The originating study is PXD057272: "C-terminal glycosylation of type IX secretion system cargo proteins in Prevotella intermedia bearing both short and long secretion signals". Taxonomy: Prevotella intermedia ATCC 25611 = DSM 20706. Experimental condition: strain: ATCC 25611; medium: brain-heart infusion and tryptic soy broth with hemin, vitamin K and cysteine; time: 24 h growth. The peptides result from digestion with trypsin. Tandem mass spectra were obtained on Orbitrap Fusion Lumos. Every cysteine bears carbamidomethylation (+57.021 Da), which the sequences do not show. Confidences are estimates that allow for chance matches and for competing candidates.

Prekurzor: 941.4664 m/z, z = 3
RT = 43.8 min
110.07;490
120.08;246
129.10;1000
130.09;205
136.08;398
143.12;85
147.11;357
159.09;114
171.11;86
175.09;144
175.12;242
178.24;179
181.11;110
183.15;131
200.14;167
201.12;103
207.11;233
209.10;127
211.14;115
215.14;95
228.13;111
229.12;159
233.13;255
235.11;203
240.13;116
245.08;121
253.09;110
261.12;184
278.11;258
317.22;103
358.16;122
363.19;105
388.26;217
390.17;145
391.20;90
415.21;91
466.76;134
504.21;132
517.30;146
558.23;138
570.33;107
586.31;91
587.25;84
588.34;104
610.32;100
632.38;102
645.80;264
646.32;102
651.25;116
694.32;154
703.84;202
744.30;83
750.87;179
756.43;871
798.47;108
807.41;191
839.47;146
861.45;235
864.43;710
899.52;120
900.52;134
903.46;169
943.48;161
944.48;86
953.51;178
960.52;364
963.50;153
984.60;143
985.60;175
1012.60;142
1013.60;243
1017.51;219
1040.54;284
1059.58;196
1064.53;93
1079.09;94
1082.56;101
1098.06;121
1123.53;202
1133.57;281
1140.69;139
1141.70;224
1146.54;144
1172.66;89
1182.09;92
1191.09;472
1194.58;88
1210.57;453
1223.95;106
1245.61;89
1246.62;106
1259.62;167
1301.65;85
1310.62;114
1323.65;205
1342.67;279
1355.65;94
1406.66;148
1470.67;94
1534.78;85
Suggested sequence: YNLKLDNVVIDEPYENM[Oxidation]PAAEAGLK [99%]
PTMs: oxidation on M17; Calculated mass: 2821.3844 Da; Precursor mass error: -2.5 ppm; Neutral mass: 2821.377 Da; Stretches of unproven order: Y1-N2, K4-L5, D6-N7, D11-E12, P13-Y14, P18-A19, G23-L24
Identified fragments:
y_1 147.11
y_3 317.22
y_4 388.26
y_5 517.30
y_6 588.34
y_8 756.43
y_9 903.46
y_10 1017.51
y_11 1146.54
y_13 1406.66
y_13^2 703.84
b_2 278.11
b_3 391.20
b_5 632.38
b_7 861.45
b_8 960.52
b_9 1059.58
b_10 1172.66
y_1-18 129.10
y_1-17 130.09
y_6-18 570.33
y_9-64 839.47
y_10-64 953.51
y_12-64 1245.61
y_13-64 1342.67
b_8-17 943.48
PAA internal 240.13
IDE internal 358.16
EPY internal 390.17
PYEN internal 504.21
PYENM[Oxidation] internal 651.25
imm(Y) 136.08
y_12-64 isotope 1246.62
Probable co-eluting peptide: SFAHDADLYRNPLLSCVGGGSVNFAR [z=3] - y_1 175.12, b_2 235.11, b_5 558.23, b_7 744.30, y_8 807.41, y_9 864.43, y_10 963.50, y_11 1123.53, y_12 1210.57, y_13 1323.65